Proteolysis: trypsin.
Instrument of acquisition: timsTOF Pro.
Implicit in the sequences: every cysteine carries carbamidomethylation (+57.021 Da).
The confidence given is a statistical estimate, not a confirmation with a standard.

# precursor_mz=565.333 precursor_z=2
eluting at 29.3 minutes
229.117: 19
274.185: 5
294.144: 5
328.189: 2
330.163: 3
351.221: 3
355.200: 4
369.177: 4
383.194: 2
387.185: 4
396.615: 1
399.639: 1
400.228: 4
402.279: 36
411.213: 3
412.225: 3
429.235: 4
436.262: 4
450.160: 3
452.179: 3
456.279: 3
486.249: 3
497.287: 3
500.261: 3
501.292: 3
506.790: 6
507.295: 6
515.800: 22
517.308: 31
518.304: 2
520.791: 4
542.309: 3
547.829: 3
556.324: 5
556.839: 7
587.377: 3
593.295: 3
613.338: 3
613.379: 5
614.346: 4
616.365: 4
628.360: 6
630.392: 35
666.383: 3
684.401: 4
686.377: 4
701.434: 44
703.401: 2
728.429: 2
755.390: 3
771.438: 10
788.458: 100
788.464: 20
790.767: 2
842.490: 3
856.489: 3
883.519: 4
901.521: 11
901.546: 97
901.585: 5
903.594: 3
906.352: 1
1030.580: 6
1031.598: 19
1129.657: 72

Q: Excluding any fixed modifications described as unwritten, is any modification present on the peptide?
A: None.

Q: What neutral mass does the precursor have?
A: Neutral mass = 2 × (m/z − 1.00728) = 1128.651 Da.

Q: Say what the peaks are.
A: 274.185 [y2 +VR]; 402.279 [y3 +K]; 517.308 [y4 +D]; 630.392 [y5 +L]; 701.434 [y6 +A]; 351.221 [y6^2]; 788.464 [y7 +S]; 901.546 [y8 +L]; 1030.580 [y9 +E]; 515.800 [y9^2]; 229.117 [b2 +VE]; 429.235 [b4 +LS]; 856.489 [b8]; 684.401 [y6-17]; 771.438 [y7-17]; 883.519 [y8-18]; 506.790 [y9-18^2]; 507.295 [y9-17^2]; 556.324 [prec-18^2]; 1129.657 [prec]; 330.163 [internal ELS]; 387.185 [internal SALD]; 456.279 [internal LDKV]

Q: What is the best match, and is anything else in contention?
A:
- VELSALDKVR [99%]

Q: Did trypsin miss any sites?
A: 1 left uncut: after K8.

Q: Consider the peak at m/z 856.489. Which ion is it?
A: m/z 856.489 is due to b8, that is, the first 8 residues (VELSALDK), charge 1+.

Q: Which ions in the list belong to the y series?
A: y2, y3, y4, y5, y6, y7, y8 and y9.